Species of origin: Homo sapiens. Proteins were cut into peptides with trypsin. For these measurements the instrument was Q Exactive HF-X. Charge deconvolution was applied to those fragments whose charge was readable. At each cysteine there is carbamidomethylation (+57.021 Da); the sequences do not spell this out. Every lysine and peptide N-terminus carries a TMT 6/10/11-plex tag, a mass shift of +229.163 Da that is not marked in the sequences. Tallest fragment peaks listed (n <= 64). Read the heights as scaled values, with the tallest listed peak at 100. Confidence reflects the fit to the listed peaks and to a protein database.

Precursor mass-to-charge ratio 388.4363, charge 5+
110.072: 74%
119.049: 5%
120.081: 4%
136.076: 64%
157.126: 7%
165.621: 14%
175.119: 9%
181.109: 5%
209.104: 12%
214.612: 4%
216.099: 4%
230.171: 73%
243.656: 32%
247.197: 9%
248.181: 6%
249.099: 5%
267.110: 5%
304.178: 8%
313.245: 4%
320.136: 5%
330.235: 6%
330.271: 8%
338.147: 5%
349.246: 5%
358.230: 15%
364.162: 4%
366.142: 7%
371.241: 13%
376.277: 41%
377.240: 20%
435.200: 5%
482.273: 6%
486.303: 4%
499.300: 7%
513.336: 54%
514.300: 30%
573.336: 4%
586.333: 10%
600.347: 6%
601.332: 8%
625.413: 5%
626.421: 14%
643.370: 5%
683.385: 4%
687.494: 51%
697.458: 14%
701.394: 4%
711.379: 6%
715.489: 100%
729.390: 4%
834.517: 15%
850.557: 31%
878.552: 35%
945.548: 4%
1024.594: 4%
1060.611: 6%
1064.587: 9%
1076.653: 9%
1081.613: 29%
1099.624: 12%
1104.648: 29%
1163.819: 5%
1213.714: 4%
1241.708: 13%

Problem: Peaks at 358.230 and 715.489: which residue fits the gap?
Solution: The gap comes to 357.259. The residue that fits is lysine (K) with a TMT 6/10/11-plex tag, residue mass 357.258.

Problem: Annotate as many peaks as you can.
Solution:
m/z 376.277: y1 +K
m/z 513.336: y2 +H
m/z 626.421: y3 +I
m/z 697.458: y4 +A
m/z 834.517: y5 +H
m/z 1060.611: y7 +PE
m/z 358.230: b1 +Q
m/z 715.489: b2 +K
m/z 878.552: b3 +Y
m/z 1104.648: b5 +PE
m/z 1241.708: b6 +H
m/z 945.548: y6-H2O
m/z 349.246: b2-H2O++
m/z 330.235: a1
m/z 687.494: a2
m/z 850.557: a3
m/z 1076.653: a5
m/z 1213.714: a6
m/z 181.109: int(HA-CO)
m/z 209.104: int(HA)
m/z 249.099: int(EH-H2O)
m/z 267.110: int(EH)
m/z 320.136: int(EHA-H2O)
m/z 338.147: int(EHA)
m/z 364.162: int(PEH)
m/z 435.200: int(PEHA)
m/z 110.072: imm. H
m/z 136.076: imm. Y
m/z 230.171: cleaved tag

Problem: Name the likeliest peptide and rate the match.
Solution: {"QKYPEHAIHK": 0.99}

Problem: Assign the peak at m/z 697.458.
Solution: The ion y4 gives the peak at m/z 697.458; it corresponds to the last 4 residues (AIHK), charge 1+.

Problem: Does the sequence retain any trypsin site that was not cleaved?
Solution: n = 1; after K2.

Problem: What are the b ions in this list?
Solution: b1, b2, b3, b5 and b6.

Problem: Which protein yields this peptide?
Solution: DNA replication licensing factor MCM5 (MCM5, P33992), residues 701 to 710.